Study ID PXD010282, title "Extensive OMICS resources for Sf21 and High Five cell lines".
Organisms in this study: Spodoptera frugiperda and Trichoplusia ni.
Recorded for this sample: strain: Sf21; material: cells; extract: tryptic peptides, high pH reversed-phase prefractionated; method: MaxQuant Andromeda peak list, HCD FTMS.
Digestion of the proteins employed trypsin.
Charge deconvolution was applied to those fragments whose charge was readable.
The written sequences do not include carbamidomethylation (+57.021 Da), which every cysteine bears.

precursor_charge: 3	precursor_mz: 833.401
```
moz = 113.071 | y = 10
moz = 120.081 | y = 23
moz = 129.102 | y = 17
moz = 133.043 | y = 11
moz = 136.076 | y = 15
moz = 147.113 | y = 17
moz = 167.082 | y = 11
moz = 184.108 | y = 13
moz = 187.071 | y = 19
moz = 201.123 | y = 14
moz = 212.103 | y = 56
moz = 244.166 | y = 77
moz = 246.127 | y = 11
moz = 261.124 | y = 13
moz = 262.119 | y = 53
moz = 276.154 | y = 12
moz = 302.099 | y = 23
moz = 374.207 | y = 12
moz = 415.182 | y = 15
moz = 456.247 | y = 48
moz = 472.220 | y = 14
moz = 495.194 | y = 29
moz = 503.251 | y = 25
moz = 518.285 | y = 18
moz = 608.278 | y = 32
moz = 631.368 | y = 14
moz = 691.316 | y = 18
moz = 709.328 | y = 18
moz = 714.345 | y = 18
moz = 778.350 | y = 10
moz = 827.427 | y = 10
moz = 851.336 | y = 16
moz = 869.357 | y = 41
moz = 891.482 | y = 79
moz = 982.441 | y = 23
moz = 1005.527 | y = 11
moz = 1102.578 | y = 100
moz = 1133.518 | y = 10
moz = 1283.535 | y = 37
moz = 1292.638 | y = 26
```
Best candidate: NEHNITCIGEDIPNPYIEIEK (confidence 0.99)
PTMs: only the fixed ones
Molecular formula: C108H168N28O38S
Matched intensity: 68%
Bond coverage: 13 of 20
Measured neutral mass: 2497.181 Da
Fragment assignments: 1102.578 -> y9; 891.482 -> y7; 212.103 -> internal PN; 869.357 -> b7; 1283.535 -> b11; 608.278 -> b5; 495.194 -> b4; 503.251 -> internal PYIE; 302.099 -> internal GED; 982.441 -> b8; 187.071 -> internal GE; 714.345 -> internal PNPYIE; 691.316 -> b6-18; 518.285 -> y4; 709.328 -> b6; 147.113 -> y1; 129.102 -> y1-18; 415.182 -> internal IGED; 136.076 -> immonium Y; 631.368 -> y5; 472.220 -> internal PNPY; 261.124 -> internal PY; 184.108 -> internal PN-28; 276.154 -> y2; 374.207 -> internal PYI; 1005.527 -> y8; 133.043 -> immonium C(cam)